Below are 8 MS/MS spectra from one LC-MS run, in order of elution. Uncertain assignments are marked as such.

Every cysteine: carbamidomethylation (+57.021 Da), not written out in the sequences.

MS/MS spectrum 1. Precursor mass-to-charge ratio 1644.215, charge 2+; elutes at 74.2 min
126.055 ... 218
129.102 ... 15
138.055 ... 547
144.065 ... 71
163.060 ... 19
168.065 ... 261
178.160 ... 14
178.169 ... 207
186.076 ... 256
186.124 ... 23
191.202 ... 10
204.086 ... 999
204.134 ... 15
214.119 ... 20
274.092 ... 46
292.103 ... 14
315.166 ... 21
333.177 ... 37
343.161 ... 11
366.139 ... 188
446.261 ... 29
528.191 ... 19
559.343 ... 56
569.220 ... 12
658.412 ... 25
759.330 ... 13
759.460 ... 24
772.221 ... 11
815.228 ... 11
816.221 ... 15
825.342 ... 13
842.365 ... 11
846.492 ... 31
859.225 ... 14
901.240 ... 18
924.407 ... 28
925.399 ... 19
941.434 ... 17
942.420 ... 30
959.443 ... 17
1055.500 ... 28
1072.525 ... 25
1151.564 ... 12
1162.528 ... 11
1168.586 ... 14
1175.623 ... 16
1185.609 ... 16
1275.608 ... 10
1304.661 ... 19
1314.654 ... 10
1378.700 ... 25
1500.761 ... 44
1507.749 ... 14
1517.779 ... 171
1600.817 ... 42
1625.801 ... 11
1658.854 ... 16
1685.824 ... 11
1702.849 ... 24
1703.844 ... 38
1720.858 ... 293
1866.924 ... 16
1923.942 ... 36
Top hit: NVETNNSTVLIEGK carrying about 1769 Da of N-glycan of unsettled composition, taking the precursor as the M+1 isotope peak
ID confidence: 0.90
What each peak is: y2 (204.134), y3 (333.177), y4 (446.261), y5 (559.343), y6 (658.412), y7 (759.460), y8 (846.492), y11 (1175.623), y12 (1304.661), b2 (214.119), b3 (343.161), b7 (759.330), b9 (959.443), b10 (1072.525), b11 (1185.609), b12 (1314.654), y1-H2O (129.102), b8-H2O (842.365), b9-H2O (941.434), b9-NH3 (942.420), b10-NH3 (1055.500), b11-NH3 (1168.586), a2 (186.124), a3 (315.166), ox HexNAc fragment (138.055), ox HexNAc fragment (144.065), ox HexNAc-2H2O (168.065), ox HexNAc-H2O (186.076), ox HexNAc (204.086), ox HexHexNAc (366.139), ox Hex2HexNAc (528.191), Y0 (1517.779), Y1 (1720.858), Y1+Fuc (1866.924), Y2 (1923.942)

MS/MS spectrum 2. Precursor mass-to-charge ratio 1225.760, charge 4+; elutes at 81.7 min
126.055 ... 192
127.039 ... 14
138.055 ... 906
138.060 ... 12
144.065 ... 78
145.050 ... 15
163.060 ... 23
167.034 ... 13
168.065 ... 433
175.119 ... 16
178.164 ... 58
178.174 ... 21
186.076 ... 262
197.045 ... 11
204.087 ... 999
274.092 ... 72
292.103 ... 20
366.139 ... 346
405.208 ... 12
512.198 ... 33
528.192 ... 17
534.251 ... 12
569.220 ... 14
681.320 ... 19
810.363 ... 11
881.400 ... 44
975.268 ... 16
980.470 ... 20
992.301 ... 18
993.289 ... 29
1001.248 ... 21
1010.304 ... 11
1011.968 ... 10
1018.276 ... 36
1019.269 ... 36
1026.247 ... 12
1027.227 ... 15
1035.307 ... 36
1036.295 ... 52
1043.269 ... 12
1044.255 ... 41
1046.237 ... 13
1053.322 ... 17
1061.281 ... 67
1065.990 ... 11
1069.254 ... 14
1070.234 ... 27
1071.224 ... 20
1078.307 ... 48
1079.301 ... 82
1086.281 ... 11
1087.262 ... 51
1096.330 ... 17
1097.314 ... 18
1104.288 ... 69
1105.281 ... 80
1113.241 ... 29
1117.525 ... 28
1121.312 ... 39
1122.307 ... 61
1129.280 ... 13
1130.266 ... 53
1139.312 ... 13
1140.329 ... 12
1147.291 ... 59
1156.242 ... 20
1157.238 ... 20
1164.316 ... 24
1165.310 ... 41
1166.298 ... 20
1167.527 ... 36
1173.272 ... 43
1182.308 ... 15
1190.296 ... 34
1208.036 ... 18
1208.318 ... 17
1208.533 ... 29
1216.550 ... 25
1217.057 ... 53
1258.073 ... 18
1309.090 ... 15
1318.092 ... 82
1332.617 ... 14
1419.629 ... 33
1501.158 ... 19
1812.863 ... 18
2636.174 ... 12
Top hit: unknown

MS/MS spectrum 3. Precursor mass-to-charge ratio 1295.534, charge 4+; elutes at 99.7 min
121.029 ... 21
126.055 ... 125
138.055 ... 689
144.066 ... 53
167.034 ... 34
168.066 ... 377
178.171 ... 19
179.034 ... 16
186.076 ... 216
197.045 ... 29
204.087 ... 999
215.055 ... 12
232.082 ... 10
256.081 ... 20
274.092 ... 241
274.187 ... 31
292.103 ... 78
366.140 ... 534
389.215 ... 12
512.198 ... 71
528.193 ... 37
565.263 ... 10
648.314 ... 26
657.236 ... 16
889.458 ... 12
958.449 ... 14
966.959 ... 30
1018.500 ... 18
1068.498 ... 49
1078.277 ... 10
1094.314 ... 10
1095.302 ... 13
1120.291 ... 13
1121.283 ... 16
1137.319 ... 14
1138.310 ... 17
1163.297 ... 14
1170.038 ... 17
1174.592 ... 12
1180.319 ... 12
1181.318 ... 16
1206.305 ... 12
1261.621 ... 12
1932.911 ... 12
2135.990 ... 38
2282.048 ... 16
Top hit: SPQSNGTSGVEQICVDVR plus an N-glycan near 3244 Da; its composition is open, taking the precursor as the M+2 isotope peak
ID confidence: 0.90
What each peak is: y2 (274.187), y3 (389.215), y5 (648.314), y7 (889.458), y8 (1018.500), y10 (1174.592), y11 (1261.621), ox HexNAc fragment (138.055), ox HexNAc fragment (144.066), ox HexNAc-2H2O (168.066), ox HexNAc-H2O (186.076), ox HexNAc (204.087), ox NeuAc-H2O (274.092), ox NeuAc (292.103), ox HexHexNAc (366.140), ox HexHexNAcFuc (512.198), ox Hex2HexNAc (528.193), ox HexHexNAcNeuAc (657.236), Y0++ (966.959), Y1++ (1068.498), Y2++ (1170.038), Y0 (1932.911), Y1 (2135.990), Y1+Fuc (2282.048)

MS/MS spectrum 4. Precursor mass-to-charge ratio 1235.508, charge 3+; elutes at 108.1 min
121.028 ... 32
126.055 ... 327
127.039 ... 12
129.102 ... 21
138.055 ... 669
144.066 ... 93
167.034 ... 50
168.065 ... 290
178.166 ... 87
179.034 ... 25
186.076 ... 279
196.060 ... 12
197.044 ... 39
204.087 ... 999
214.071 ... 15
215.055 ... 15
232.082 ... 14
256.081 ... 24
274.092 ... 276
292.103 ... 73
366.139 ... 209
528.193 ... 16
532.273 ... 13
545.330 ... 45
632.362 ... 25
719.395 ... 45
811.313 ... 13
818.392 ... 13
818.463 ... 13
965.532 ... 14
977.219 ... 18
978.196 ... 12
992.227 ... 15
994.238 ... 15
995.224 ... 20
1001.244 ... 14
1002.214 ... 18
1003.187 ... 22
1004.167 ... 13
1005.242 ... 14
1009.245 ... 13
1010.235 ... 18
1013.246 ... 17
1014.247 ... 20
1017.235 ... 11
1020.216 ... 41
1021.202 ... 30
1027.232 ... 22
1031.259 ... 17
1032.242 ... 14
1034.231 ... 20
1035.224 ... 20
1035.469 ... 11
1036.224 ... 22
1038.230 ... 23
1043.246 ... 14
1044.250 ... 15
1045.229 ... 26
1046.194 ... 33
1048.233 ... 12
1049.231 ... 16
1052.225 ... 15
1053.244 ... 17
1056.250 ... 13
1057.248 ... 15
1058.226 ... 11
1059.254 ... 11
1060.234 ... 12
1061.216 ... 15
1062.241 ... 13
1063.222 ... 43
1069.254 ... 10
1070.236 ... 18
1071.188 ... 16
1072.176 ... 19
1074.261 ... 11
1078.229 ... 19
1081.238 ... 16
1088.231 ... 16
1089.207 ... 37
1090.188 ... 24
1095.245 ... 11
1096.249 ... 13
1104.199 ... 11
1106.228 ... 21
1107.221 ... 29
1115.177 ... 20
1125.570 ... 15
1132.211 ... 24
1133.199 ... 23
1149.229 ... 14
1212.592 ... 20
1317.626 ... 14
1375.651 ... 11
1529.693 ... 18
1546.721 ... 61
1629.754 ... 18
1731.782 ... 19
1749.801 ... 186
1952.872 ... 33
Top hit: GN(+2157.78)YSCFVSSPSITK
ID confidence: 0.90
Mods: an N-glycan of composition HexNAc6Hex4NeuAc1 on N2
Stretches of unproven order: G1-N2, P10-K14
What each peak is: y5 (545.330), y6 (632.362), y7 (719.395), y8 (818.463), y9 (965.532), y10 (1125.570), y11 (1212.592), y12 (1375.651), y1-H2O (129.102), b7-NH3 (811.313), ox HexNAc fragment (138.055), ox HexNAc fragment (144.066), ox HexNAc-2H2O (168.065), ox HexNAc-H2O (186.076), ox HexNAc (204.087), ox NeuAc-H2O (274.092), ox NeuAc (292.103), ox HexHexNAc (366.139), ox Hex2HexNAc (528.193), Y0 (1546.721), Y1 (1749.801), Y2 (1952.872)

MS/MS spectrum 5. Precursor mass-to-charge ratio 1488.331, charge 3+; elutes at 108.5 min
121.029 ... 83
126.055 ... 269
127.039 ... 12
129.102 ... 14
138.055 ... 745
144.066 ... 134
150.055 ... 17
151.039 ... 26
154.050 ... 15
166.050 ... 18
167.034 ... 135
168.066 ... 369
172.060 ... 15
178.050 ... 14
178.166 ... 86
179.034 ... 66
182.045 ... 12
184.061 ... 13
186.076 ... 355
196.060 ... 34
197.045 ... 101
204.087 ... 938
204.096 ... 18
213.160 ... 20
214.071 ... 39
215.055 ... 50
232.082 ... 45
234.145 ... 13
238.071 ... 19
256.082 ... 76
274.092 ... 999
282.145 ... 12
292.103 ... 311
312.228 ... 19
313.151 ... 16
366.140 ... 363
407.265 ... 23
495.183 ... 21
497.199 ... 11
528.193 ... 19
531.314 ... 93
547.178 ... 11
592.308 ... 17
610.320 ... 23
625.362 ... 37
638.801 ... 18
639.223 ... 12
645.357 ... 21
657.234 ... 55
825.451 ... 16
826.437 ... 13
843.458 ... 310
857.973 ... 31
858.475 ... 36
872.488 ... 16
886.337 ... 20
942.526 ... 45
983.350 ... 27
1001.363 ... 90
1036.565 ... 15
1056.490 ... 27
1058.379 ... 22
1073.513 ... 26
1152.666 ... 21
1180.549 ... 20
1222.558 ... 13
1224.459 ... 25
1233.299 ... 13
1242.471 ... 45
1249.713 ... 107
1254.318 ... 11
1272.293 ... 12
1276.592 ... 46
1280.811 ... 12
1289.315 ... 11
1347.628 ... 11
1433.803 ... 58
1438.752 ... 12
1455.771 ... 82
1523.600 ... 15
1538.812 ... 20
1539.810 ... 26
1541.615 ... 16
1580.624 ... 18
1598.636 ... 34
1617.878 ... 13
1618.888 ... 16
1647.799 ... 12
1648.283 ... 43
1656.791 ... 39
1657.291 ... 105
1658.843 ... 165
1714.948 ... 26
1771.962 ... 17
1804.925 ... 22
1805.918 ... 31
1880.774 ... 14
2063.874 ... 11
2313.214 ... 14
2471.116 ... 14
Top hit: EETHCTQDGPSPTTGPPSPSPPLVPTNPTVSK plus O-linked sugar of composition HexNAc2Hex1NeuAc2 (+1150.402 Da), site not determined
ID confidence: 0.90
What each peak is: y2 (234.145), y5 (531.314), y6 (645.357), y8 (843.458), y9 (942.526), y11 (1152.666), y12 (1249.713), y12++ (625.362), y14 (1433.803), y16 (1617.878), y17 (1714.948), y17++ (857.973), y18 (1771.962), b4 (497.199), b7 (886.337), b8 (1001.363), b9 (1058.379), b11 (1242.471), b14 (1541.615), b15 (1598.636), b20 (2063.874), y1-H2O (129.102), y8-H2O (825.451), y8-NH3 (826.437), b5-H2O (639.223), b8-H2O (983.350), b11-H2O (1224.459), b14-H2O (1523.600), b15-H2O (1580.624), ox HexNAc fragment (138.055), ox HexNAc fragment (144.066), ox HexNAc-2H2O (168.066), ox HexNAc-H2O (186.076), ox HexNAc (204.087), ox NeuAc-H2O (274.092), ox NeuAc (292.103), ox HexHexNAc (366.140), ox HexHexNAcNeuAc (657.234), Y0++ (1656.791), int(LV) (213.160), int(PSP) (282.145), int(PTN) (313.151), int(PPLV) (407.265), int(PTNPTV) (610.320), y17++ isotope (858.475), y16 isotope (1618.888), Y0++ isotope (1657.291)

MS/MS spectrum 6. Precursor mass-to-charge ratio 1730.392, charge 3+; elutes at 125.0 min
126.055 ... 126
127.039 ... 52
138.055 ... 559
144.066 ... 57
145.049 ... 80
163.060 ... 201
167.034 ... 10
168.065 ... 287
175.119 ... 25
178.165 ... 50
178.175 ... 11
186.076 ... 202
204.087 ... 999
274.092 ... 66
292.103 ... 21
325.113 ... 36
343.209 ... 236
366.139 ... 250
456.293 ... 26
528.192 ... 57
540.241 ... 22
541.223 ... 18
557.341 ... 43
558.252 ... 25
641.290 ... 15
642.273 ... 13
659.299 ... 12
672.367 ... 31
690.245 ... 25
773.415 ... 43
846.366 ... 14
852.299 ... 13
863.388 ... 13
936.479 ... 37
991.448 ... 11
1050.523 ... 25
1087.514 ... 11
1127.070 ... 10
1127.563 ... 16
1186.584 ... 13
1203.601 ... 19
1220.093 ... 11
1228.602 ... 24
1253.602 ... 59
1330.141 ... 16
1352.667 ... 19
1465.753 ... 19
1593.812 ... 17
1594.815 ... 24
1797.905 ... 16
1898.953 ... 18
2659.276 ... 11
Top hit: unidentified

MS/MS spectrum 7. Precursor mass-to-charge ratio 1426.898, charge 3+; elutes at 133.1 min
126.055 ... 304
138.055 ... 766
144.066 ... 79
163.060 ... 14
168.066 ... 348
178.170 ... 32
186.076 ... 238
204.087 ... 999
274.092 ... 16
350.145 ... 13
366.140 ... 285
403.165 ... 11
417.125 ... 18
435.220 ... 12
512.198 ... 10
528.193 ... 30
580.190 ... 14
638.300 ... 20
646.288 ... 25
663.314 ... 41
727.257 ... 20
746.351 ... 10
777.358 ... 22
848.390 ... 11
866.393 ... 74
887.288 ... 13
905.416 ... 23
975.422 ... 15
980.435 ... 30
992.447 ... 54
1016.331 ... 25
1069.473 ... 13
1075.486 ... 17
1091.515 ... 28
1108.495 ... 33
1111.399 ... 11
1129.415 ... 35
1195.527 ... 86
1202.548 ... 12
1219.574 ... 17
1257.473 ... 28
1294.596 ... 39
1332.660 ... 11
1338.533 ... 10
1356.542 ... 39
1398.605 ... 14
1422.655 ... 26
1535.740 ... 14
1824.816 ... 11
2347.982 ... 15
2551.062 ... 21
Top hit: VSGANPMSSNK, glycosylated (about 3186 Da of glycan, composition uncertain), taking the precursor as the M+1 isotope peak
ID confidence: 0.90
What each peak is: y4 (435.220), y6 (663.314), y7 (777.358), y8 (848.390), y9 (905.416), y10 (992.447), y6-NH3 (646.288), y10-NH3 (975.422), ox HexNAc fragment (138.055), ox HexNAc fragment (144.066), ox HexNAc-2H2O (168.066), ox HexNAc-H2O (186.076), ox HexNAc (204.087), ox NeuAc-H2O (274.092), ox HexHexNAc (366.140), ox HexHexNAcFuc (512.198), ox Hex2HexNAc (528.193), Y0 (1091.515), Y1 (1294.596), int(PMSS) (403.165)

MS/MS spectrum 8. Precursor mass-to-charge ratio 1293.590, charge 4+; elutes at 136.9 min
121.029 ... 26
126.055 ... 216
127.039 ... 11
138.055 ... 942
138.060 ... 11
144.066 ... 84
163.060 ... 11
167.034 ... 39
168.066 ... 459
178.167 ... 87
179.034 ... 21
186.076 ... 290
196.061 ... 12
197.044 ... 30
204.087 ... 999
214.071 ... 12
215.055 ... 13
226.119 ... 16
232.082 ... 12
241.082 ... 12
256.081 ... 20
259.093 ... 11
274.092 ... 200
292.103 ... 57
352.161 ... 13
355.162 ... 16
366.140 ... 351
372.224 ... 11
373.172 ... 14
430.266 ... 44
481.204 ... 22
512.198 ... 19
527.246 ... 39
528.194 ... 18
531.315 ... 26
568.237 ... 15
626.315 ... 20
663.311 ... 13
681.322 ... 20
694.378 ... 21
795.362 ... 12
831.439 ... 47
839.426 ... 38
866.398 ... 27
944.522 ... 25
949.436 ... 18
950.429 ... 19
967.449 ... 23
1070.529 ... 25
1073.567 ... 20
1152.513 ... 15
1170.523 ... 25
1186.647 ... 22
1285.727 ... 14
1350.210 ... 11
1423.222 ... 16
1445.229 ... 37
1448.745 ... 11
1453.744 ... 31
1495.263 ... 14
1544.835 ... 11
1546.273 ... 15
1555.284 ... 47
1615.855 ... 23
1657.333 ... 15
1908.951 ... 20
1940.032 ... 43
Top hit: VDHESLNATPQVAMQVLEIHYTPSVK with an N-glycan of about 2264 Da, composition not settled, taking the precursor as the M+1 isotope peak
ID confidence: 0.90
What each peak is: y4 (430.266), y5 (531.315), y6 (694.378), y7 (831.439), y8 (944.522), y9 (1073.567), y10 (1186.647), y11 (1285.727), y14 (1615.855), y17 (1940.032), b3 (352.161), b4 (481.204), b5 (568.237), b6 (681.322), b7 (795.362), b8 (866.398), b9 (967.449), b6-H2O (663.311), b9-H2O (949.436), b9-NH3 (950.429), ox HexNAc fragment (138.055), ox HexNAc fragment (144.066), ox HexNAc-2H2O (168.066), ox HexNAc-H2O (186.076), ox HexNAc (204.087), ox HexHexNAc (366.140), ox HexHexNAcFuc (512.198), ox Hex2HexNAc (528.194), Y0++ (1453.744), Y1++ (1555.284), int(PQ) (226.119)

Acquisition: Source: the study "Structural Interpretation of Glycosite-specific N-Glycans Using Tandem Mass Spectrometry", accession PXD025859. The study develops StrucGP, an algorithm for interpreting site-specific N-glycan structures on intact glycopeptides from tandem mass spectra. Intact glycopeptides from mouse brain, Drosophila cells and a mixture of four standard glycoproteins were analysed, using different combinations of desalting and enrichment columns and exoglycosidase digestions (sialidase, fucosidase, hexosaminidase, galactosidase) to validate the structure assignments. Sample details: organism: Mus musculus; material: brain; treatment: untreated; extract: C18 desalting, MAX then HILIC glycopeptide enrichment. The protein sample was treated with trypsin for digestion. The peptide ions were fragmented by HCD; the mass spectrometer was Orbitrap Fusion Lumos.